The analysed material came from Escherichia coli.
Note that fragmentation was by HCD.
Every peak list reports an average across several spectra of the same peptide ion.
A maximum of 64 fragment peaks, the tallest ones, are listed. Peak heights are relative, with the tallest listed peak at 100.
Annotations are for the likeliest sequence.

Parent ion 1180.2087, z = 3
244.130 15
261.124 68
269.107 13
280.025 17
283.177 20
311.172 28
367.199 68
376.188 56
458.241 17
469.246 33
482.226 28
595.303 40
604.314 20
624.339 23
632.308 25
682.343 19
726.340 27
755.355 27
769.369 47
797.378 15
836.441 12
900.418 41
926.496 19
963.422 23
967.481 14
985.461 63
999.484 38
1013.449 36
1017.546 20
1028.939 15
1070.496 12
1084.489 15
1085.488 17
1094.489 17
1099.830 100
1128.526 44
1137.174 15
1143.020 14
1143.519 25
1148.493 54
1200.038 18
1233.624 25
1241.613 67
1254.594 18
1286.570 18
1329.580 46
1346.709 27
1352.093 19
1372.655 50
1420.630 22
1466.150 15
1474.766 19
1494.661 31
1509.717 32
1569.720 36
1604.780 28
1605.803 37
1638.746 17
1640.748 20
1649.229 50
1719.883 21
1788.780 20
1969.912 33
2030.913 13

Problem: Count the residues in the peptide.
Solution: Its length is 31 residues.

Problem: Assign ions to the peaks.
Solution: y29+++ = 1099.830 | int. PY = 261.124 | y3 = 367.199 | y11 = 1241.613 | y17++ = 985.461 | y7-H2O++ = 376.188 | y12 = 1372.655 | y29++ = 1649.229 | y7 = 769.369 | y10 = 1128.526 | y8 = 900.418 | y5 = 595.303 | y9 = 999.484 | b14 = 1569.720 | y17 = 1969.912 | y13 = 1509.717 | int. PGGV = 311.172 | y4 = 482.226 | y13++ = 755.355 | y19++ M+1 = 1143.519 | y24++ = 1420.630 | y29-NH3++ = 1640.748 | y6 = 682.343 | y23++ = 1352.093 | b12 = 1254.594 | y22++ = 1286.570 | int. PGGVF = 458.241 | y14 = 1638.746 | y19++ = 1143.020 | b9 = 967.481 | int. HM = 269.107 | b8 = 836.441

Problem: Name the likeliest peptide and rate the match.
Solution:
* LQPGGVFHMATDWEPYAEHMLEVMSSIDGYK	almost certain, 99%